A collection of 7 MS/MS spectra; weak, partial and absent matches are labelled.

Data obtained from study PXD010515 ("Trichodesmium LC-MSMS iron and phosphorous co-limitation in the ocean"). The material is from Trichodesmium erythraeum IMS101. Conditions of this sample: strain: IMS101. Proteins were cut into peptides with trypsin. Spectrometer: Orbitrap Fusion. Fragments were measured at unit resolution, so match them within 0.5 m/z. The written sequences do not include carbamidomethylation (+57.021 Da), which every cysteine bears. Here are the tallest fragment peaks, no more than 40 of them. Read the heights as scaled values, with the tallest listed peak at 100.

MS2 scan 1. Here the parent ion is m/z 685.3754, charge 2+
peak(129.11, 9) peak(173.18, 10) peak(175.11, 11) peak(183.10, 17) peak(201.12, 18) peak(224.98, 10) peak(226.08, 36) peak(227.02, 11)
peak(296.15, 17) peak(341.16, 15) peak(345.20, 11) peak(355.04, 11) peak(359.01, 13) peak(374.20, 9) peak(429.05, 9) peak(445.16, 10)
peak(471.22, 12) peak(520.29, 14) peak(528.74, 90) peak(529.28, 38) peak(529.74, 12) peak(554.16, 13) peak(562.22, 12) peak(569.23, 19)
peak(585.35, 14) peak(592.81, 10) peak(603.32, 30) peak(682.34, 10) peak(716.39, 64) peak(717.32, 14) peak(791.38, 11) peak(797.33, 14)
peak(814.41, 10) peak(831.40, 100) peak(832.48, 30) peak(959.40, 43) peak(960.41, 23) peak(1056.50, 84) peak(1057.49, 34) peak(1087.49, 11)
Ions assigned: {"175.11": "y1 +R", "374.20": "y3 +AQ", "603.32": "y5 +TQ", "716.39": "y6 +L", "831.40": "y7 +N[Deamidated]", "959.40": "y8 +Q", "1056.50": "y9 +P", "528.74": "y9^2", "201.12": "b2 +VT", "814.41": "y7-NH3", "471.22": "y8-H2O^2", "183.10": "b2-H2O", "296.15": "b3-H2O", "173.18": "a2", "585.35": "y10^2 or y5-H2O", "717.32": "y6 isotope", "832.48": "y7 isotope", "960.41": "y8 isotope", "1057.49": "y9 isotope"}
Candidates, best first:
* VTLPQN[Deamidated]LTQAQR (0.95)
Elemental formula: C58H100N18O20
Matched intensity: 68%
Bonds covered: 8 of 11
From protein: 6-phosphogluconate dehydrogenase, decarboxylating (Tery_1834, Q114I4)
Protein positions: 436-447
Neutral mass: 1368.736 Da

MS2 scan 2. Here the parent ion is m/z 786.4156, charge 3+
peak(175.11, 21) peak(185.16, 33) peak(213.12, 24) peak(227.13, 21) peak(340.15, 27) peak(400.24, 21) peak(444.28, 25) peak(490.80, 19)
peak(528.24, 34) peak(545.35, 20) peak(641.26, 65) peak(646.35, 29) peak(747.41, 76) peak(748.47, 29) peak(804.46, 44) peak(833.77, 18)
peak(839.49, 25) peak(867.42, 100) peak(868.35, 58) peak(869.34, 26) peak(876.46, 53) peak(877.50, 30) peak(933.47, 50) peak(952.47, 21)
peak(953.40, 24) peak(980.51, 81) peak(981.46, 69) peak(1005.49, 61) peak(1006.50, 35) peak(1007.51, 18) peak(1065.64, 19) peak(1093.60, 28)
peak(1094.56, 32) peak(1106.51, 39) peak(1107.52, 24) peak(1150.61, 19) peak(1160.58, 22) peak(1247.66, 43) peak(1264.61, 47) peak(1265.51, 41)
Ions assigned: {"175.11": "y1 +R", "444.28": "y4 +GIV", "545.35": "y5 +T", "646.35": "y6 +T", "747.41": "y7 +T", "876.46": "y8 +E", "1005.49": "y9 +E", "1106.51": "y10 +T", "1264.61": "y12 +GT", "400.24": "b3 +RQD", "528.24": "b4 +Q", "641.26": "b5 +L", "867.42": "b7 +PE", "980.51": "b8 +L", "490.80": "b8^2", "1093.60": "b9 +I", "1150.61": "b10 +G", "839.49": "a7", "952.47": "a8", "1065.64": "a9", "748.47": "y7 isotope", "868.35": "b7 isotope", "877.50": "y8 isotope", "1006.50": "y9 isotope", "1107.52": "y10 isotope", "1265.51": "y12 isotope"}
Candidates, best first:
* RQDQLPELIGTTEETTTGIVR (0.99)
Elemental formula: C99H169N29O37
Matched intensity: 69%
Bonds covered: 15 of 20
From protein: Adenosylhomocysteinase (ahcY, Q111K6)
Protein positions: 144-164
Neutral mass: 2356.225 Da

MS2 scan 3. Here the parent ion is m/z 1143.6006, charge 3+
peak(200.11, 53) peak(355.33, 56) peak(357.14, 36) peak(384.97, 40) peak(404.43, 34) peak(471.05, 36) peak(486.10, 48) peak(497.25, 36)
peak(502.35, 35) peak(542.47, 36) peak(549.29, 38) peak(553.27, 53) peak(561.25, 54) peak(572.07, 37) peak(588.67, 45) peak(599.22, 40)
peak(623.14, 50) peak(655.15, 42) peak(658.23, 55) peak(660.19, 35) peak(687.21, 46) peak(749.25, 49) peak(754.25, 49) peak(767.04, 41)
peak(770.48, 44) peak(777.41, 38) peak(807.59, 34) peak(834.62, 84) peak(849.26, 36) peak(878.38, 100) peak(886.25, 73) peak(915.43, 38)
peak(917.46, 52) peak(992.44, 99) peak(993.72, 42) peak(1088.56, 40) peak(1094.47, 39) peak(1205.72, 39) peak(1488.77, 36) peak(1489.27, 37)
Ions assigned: {"878.38": "y9", "992.44": "y10 +N", "553.27": "y11^2 +I", "1488.77": "y15", "357.14": "b3 +NLE", "471.05": "b4 +N", "770.48": "b7 +ADL", "200.11": "a2"}
Candidates, best first:
* NLENADLDIVQIGTLTEVGNIVINGVM[Oxidation]GSLGNK with an M+2 precursor (0.75)
* something unlisted (0.25)
Neutral mass: 3427.780 Da (M+2 peak)

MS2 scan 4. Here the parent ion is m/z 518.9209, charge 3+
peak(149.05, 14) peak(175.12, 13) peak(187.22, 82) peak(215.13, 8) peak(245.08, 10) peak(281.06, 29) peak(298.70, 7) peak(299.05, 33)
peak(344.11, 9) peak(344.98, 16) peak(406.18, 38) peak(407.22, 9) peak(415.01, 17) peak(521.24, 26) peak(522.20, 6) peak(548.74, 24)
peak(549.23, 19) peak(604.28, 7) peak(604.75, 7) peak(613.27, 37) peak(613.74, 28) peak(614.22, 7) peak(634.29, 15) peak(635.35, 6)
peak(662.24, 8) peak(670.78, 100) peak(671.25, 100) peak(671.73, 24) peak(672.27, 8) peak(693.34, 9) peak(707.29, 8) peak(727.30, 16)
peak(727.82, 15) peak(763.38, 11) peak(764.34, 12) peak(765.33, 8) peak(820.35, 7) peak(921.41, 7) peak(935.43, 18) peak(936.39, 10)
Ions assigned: {"175.12": "y1 +R", "406.18": "y3 +AC", "521.24": "y4 +D", "634.29": "y5 +I", "763.38": "y6 +E", "613.27": "y10^2", "670.78": "y11^2 +D", "727.30": "y12^2 +I", "215.13": "b2 +TI", "693.34": "b6", "921.41": "b8 +VE", "604.28": "y10-H2O^2", "187.22": "a2", "407.22": "y3 isotope", "522.20": "y4 isotope", "635.35": "y5 isotope"}
Candidates, best first:
* TIDEVLVEIDACR with a sodium ion in place of a proton (+21.982 Da) (unlocalised) (0.90)
From protein: Ribulose bisphosphate carboxylase small subunit (cbbS, Q10WH8)
Protein positions: 65-77
Neutral mass: 1553.741 Da

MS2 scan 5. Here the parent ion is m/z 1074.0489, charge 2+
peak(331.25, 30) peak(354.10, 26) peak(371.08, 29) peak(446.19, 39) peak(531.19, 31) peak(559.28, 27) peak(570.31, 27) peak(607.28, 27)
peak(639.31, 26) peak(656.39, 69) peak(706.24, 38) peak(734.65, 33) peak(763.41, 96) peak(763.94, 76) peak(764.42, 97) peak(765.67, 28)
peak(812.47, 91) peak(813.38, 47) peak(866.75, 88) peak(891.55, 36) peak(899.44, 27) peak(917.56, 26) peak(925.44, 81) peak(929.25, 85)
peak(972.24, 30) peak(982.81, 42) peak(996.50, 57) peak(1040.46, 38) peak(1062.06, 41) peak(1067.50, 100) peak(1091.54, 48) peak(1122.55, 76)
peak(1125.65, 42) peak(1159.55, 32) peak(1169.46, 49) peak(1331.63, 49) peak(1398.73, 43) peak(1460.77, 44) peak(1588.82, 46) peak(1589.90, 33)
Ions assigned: {"656.39": "y7", "812.47": "y9 +GV", "925.44": "y10 +L", "996.50": "y11 +A", "1067.50": "y12 +A", "1331.63": "y14 +TY", "1460.77": "y15 +E", "1588.82": "y16 +K", "446.19": "b4", "917.56": "b8", "639.31": "y7-NH3", "371.08": "b3-H2O", "899.44": "b8-H2O", "559.28": "b5 or y6", "813.38": "y9 isotope", "1589.90": "y16 isotope"}
Candidates, best first:
* CLN[Deamidated]GLKETYAALGVPAGNAAR (0.90)
Elemental formula: C92H151N27O30S
Matched intensity: 41%
Bonds covered: 10 of 20
From protein: Phycobilisome protein (Tery_0984, Q117G0)
Protein positions: 109-129
Neutral mass: 2146.083 Da

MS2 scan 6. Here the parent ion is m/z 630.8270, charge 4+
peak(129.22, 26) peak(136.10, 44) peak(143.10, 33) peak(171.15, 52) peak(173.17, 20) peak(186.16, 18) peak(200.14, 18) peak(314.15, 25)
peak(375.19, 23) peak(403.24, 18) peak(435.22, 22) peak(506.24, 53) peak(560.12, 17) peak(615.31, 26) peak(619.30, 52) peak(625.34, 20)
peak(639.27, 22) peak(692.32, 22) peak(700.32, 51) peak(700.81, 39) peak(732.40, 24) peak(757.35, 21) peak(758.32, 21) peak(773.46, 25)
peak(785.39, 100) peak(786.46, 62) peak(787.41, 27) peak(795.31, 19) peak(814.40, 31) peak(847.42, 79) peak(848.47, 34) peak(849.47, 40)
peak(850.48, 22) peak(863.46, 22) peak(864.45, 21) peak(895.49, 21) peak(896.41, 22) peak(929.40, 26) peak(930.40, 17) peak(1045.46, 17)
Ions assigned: {"403.24": "y4", "785.39": "y8", "700.32": "y13^2", "757.35": "y14^2 +I", "814.40": "y15^2 +N", "863.46": "y16^2 +V", "171.15": "b2 +AV", "375.19": "b4 +GF", "795.31": "b8", "619.30": "b12^2", "314.15": "y3-H2O", "895.49": "y9-H2O", "896.41": "y9-NH3", "143.10": "a2", "200.14": "a3", "136.10": "Imm-Y", "786.46": "y8 isotope"}
Candidates, best first:
* AVGFYGSLVNIN[Deamidated]AYHQPGVEAGKK (0.65)
* AVGFYGSLVN[Deamidated]INAYHQPGVEAGKK (0.10)
* AVGFYGSLVNINAYHQ[Deamidated]PGVEAGKK (0.05)
* something unlisted (0.20)
The site of the modification is ambiguous.
Neutral mass: 2519.279 Da

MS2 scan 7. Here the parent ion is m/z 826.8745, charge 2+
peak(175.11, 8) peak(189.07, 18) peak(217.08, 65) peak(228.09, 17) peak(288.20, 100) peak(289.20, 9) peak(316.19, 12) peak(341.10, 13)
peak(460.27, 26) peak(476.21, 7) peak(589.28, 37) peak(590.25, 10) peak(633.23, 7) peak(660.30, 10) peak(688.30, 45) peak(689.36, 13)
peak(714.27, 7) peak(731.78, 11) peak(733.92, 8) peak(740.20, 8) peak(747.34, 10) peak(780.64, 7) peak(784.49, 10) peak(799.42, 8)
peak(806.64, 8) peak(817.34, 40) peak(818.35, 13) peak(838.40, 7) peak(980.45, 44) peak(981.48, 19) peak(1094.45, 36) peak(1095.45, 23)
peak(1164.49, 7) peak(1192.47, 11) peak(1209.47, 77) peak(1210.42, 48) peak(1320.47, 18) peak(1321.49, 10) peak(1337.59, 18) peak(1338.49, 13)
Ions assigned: {"175.11": "y1 +R", "288.20": "y2 +L", "460.27": "y4 +GD", "589.28": "y5 +E", "688.30": "y6 +V", "817.34": "y7 +E", "980.45": "y8 +Y", "1095.45": "y9 +N[Deamidated]", "1209.47": "y10 +N", "1337.59": "y11 +Q", "217.08": "b2 +SE", "316.19": "b3 +V", "799.42": "y7-H2O", "1192.47": "y10-NH3", "1320.47": "y11-NH3", "660.30": "y11-H2O^2", "189.07": "a2", "590.25": "y5 isotope", "689.36": "y6 isotope", "981.48": "y8 isotope", "1210.42": "y10 isotope", "1321.49": "y11-NH3 isotope", "1338.49": "y11 isotope"}
Candidates, best first:
* SEVQNN[Deamidated]YEVEGDLR (0.55)
* SEVQN[Deamidated]NYEVEGDLR (0.35)
The site of the modification is ambiguous.
From protein: Small ribosomal subunit protein uS13 (rpsM, Q110C9)
Protein positions: 58-71
Neutral mass: 1651.734 Da